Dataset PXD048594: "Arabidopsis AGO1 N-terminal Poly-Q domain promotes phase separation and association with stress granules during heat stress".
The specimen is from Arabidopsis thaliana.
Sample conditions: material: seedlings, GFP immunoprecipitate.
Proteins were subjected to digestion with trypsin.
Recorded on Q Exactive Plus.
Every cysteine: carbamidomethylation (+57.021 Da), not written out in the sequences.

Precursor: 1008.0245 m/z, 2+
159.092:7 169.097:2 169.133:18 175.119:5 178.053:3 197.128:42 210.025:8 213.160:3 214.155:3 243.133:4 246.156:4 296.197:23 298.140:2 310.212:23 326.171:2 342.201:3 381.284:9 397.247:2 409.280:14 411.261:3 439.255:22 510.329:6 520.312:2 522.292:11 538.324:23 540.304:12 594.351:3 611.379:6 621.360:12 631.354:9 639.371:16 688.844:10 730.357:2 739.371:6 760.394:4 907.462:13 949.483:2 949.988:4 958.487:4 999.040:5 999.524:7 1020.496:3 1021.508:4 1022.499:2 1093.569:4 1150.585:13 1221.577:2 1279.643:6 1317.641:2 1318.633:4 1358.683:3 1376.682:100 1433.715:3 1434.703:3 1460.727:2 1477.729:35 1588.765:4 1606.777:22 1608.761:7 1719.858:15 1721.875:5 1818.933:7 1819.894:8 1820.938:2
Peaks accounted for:
- 169.133: a2
- 175.119: y1
- 197.128: b2
- 213.160: internal-VL
- 243.133: internal-LE
- 246.156: y2
- 296.197: b3
- 310.212: internal-PVL
- 342.201: internal-VLE
- 381.284: a4
- 409.280: b4
- 439.255: internal-PVLE
- 510.329: a5
- 520.312: b5-H2O
- 538.324: b5
- 540.304: internal-PVLET
- 611.379: a6
- 621.360: b6-H2O
- 631.354: y6
- 639.371: b6
- 688.844: y13++
- 730.357: y14-H2O++
- 739.371: y14++
- 760.394: y7
- 907.462: y8
- 949.483: y18-H2O++
- 949.988: y18-H2O++ 13C
- 958.487: y18++
- 1093.569: y10
- 1150.585: y11
- 1376.682: y13
- 1477.729: y14
- 1588.765: y15-H2O
- 1606.777: y15
- 1719.858: y16
- 1818.933: y17
Candidate sequences:
* VPVLETPEGSVFESNAIAR | 99%
PTMs: none | Molecular formula: C89H143N23O30 | Backbone bonds with an ion: 13 of 18 | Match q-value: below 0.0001 | Protein match: Probable elongation factor 1-gamma 1 (At1g09640, O04487) | Location: 54-72 | Taxon: Arabidopsis thaliana | Neutral mass: 2014.034 Da | Order taken from the database: P7-E8, S10-V11, S14-I17